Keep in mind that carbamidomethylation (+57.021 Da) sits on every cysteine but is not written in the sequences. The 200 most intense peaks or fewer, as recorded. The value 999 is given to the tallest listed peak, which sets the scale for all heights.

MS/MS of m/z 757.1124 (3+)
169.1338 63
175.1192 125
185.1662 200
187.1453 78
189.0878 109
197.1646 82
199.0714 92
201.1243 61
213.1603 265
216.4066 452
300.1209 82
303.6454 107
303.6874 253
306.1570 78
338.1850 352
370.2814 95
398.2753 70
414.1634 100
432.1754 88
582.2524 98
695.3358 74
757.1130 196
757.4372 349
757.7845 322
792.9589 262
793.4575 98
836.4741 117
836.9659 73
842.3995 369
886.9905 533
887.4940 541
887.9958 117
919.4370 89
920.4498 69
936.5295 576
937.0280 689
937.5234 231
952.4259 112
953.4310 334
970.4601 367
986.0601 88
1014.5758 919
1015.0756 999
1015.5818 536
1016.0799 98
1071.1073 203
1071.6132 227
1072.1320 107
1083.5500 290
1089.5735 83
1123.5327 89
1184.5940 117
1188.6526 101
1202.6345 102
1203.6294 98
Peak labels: y(1) 175.1192, y(15)^2+ 792.9589, y(16)^2+ 836.4741, y(17)^2+ 886.9905, y(18)^2+ 936.5295, y(19)^2+ 986.0601, y(20)^2+ 1014.5758, y(21)^2+ 1071.1073, b(4) 398.2753, a(4) 370.2814, parent^3+ 757.1130, y(15)^2+ 13C 793.4575, y(17)^2+ 13C 887.4940, y(17)^2+ 13C2 887.9958, y(18)^2+ 13C 937.0280, y(18)^2+ 13C2 937.5234, y(20)^2+ 13C 1015.0756, y(20)^2+ 13C2 1015.5818, y(20)^2+ 13C3 1016.0799, y(21)^2+ 13C 1071.6132
First choice: KIGVVTSPSGAVIRDIITTVSR (fairly confident)
Mass error: -0.5 ppm; Matched intensity: 54%; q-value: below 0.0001; Protein match: Exodeoxyribonuclease 7 large subunit (xseA, Q8DVB5); Residues: 137-158; Organism: Streptococcus mutans; Precursor neutral mass: 2268.315 Da
Probably co-isolated: DTNTLQFIEDYR (2+, m/z 757.86): y(4) 582.2524, y(5) 695.3358, y(6) 842.3995, y(7) 970.4601, y(8) 1083.5500, y(9) 1184.5940

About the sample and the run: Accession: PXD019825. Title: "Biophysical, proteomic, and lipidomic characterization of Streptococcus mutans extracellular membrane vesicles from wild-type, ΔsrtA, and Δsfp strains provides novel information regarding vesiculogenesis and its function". The biological source of the sample is Streptococcus mutans serotype C. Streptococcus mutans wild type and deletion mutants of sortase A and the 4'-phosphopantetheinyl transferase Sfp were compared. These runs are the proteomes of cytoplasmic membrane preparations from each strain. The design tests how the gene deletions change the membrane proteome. Conditions of this sample: material: cytoplasmic membrane; medium: Terleckyj defined medium; genotype: wild type. The enzyme used for digestion was trypsin. The instrument used was Q Exactive HF.